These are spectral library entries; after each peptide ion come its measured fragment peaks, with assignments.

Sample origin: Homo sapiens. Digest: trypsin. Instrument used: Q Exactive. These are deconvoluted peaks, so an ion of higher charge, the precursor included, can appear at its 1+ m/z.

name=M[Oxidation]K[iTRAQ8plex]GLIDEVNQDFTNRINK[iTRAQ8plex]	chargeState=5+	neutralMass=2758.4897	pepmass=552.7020
101.072 113 "immonium Q"
102.056 82 "immonium E"
110.072 143
132.077 56
136.076 84
141.094 69
141.103 41
143.100 84
143.110 90
143.119 62 "internal-GL-CO"
145.101 128
145.110 75
147.109 74
153.111 95
161.111 50
163.112 72
165.070 69
166.102 68
171.114 44 "internal-GL"
175.120 54
183.114 73
187.127 49
190.131 120
201.124 39 "internal-ID-CO"
201.184 532
203.184 93
217.083 43 "internal-DE-CO"
219.195 434
221.195 90
226.083 78
229.119 80 "internal-ID"
243.110 50 "internal-NQ"
245.078 144 "internal-DE"
305.213 247 "whole tag"
382.309 115
388.289 103
397.161 49
451.320 221 "y1"
461.304 78
474.601 65
489.784 156 "b6²⁺"
490.279 61
497.765 42
514.376 56
516.347 104 "b2-CH4SO"
518.325 60
522.307 69
534.364 43
548.338 41 "y2-NH3"
565.364 132 "y2"
573.368 40 "b3-CH4SO"
580.344 498 "b2"
589.850 62 "y7-H2O²⁺"
603.416 47 "internal-K[iTRAQ8plex]GL"
613.449 58
631.411 50
637.366 485 "b3"
658.458 55
662.324 57
678.453 44 "y3"
688.406 40
722.456 269 "a4"
745.438 40
750.450 296 "b4"
751.470 47
801.487 68
835.546 101 "a5"
847.482 41
863.538 171 "b5"
892.504 119
914.560 76 "b6-CH4SO"
948.597 243 "y5"
966.519 55
978.541 65
1007.528 100
1032.620 54 "y6-NH3"
1049.643 700 "y6"
1054.611 42
1079.611 91 "a7"
1089.585 54 "b7-H2O"
1105.698 672
1107.595 216 "b7"
1142.666 67
1142.680 46 "b8-CH4SO"
1169.630 40
1196.710 999 "y7"
1293.723 77 "y8-H2O"
1311.735 720 "y8"
1405.867 47
1422.773 209 "y9-NH3"
1439.796 305 "y9"
1449.763 48
1518.775 92
1518.801 107
1536.814 140 "y10-NH3"
1553.845 263 "y10"
1564.811 68
1574.030 145
1655.907 55
2289.445 40
Estimated probability: 98%

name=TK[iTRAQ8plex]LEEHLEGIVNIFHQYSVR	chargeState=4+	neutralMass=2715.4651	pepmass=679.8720
102.056 77 "immonium E"
106.050 104
110.072 861 "immonium H"
141.093 93
141.103 78
143.100 160
145.100 83
145.110 123
147.109 145
175.119 191 "y1"
201.183 292
203.183 93
214.119 73 "internal-VN"
219.194 278
221.194 90
243.134 67 "internal-LE"
251.150 70 "internal-HL"
267.108 78 "internal-EH"
300.156 103 "internal-LEG"
305.211 264 "whole tag"
320.221 289
322.238 78
337.225 122
338.244 397
361.220 76 "y3"
404.278 65
451.318 90
461.302 99
517.328 93 "b2-NH3"
524.285 295 "y4"
534.356 147 "b2"
635.315 73 "y5-NH3"
647.448 93 "b3"
652.343 574 "y5"
659.339 146
662.469 94
694.351 267
716.883 74 "y12²⁺"
749.878 145
750.362 110
776.460 75
789.400 999 "y6"
807.433 241
815.430 156
863.445 64
905.523 226 "b5"
919.459 72
936.473 880 "y7"
946.462 63
972.512 86
1000.509 103
1014.590 337 "a6"
1019.516 154
1042.586 476 "b6"
1049.553 98 "y8"
1069.527 136
1083.514 114
1087.543 221
1127.669 102 "a7"
1145.661 82
1155.667 240 "b7"
1163.595 302 "y9"
1172.625 85
1182.613 167
1200.626 174
1242.702 63
1262.665 84 "y10"
1266.648 96
1282.664 116
1284.700 321 "b8"
1301.675 132
1341.730 753 "b9"
1366.705 217
1382.767 96
1384.716 151
1402.715 64
1426.823 241 "a10"
1454.815 357 "b10"
1456.798 89
1480.724 66
1488.768 68
1516.764 568
1553.883 346 "b11"
1561.817 207 "y13"
1563.839 126
1667.928 551 "b12"
1674.903 166 "y14"
1781.016 153 "b13"
1811.952 145 "y15"
1962.074 72
2128.154 63
2145.176 100
2292.207 84
2396.256 65
2699.449 130
2704.472 287
2711.517 169
2716.469 753 "precursor"
2718.436 199
2722.472 546
Estimated probability: 99%